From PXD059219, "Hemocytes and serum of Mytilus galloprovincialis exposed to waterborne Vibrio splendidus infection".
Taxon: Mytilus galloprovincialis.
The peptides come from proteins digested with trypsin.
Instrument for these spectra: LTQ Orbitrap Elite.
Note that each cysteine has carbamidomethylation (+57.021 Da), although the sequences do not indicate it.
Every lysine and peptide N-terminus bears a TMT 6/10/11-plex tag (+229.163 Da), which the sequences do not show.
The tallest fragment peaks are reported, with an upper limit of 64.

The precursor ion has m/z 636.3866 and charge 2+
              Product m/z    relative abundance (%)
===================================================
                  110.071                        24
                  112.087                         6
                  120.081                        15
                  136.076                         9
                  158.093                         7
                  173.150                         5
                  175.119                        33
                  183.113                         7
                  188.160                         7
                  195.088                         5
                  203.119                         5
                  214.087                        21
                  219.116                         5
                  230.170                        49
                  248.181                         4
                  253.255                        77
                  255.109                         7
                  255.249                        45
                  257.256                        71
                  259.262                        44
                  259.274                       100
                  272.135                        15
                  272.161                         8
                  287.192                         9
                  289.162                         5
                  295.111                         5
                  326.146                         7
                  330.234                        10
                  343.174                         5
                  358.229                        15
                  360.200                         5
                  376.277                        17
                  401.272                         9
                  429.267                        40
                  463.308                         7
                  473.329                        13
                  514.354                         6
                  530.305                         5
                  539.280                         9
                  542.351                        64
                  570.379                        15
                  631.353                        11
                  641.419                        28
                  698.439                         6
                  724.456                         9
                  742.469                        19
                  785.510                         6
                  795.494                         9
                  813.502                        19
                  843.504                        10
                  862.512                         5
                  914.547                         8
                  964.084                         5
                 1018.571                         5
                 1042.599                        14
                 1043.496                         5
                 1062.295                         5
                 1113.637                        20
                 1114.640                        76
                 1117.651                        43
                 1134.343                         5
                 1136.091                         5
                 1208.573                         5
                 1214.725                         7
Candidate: GAAIVTAVANR
Probability correct: 99%
Alternative assignments: nothing close
Modifications: only the fixed ones | Explained intensity: 36% | Bonds covered: 10 of 10 | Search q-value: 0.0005 | From protein: Phosphotransferase (MGAL_10B064361, A0A8B6EG96) | Residues: 471-481 | Residues whose order the peaks leave open: none
Fragment matches: 175.119 y1; 289.162 y2; 360.200 y3; 530.305 y5; 631.353 y6; 843.504 y8; 914.547 y9; 287.192 b1; 358.229 b2; 429.267 b3; 542.351 b4; 641.419 b5; 742.469 b6; 813.502 b7; 158.093 y1-NH3; 272.135 y2-NH3; 343.174 y3-NH3; 724.456 b6-H2O; 795.494 b7-H2O; 330.234 a2; 401.272 a3; 514.354 a4; 785.510 a7; 272.161 int VTA; 112.087 imm(R-NH3); 230.170 whole tag